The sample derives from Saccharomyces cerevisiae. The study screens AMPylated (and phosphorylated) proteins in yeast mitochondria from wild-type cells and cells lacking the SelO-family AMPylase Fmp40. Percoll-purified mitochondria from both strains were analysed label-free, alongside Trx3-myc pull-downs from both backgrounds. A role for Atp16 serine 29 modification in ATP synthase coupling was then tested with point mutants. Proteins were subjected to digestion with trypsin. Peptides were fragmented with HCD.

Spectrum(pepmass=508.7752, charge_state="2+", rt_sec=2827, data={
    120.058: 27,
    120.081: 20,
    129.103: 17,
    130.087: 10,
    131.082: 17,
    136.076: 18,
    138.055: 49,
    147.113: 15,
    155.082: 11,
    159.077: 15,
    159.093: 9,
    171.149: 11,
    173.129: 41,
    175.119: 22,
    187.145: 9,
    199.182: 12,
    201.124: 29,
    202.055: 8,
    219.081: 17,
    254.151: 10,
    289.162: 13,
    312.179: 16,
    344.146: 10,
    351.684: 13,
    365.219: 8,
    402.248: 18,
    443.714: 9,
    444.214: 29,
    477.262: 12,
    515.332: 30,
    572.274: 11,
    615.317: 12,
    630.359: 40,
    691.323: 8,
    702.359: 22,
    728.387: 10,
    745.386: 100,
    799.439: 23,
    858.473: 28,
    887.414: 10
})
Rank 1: GTIDDLLNR
Certainty: 99%
Competing matches: none
Modified residues: none
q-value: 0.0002
Protein: Altered inheritance of mitochondria protein 39, mitochondrial (AIM39, Q08223)
Neutral mass: 1015.536 Da
Peaks accounted for:
y6 745.386
y5 630.359
y4 515.332
y7 858.473
y1 175.119
y3 402.248
a2 131.082
b2 159.077
y2 289.162
int IDD 344.146
b3-H2O 254.151
b7 728.387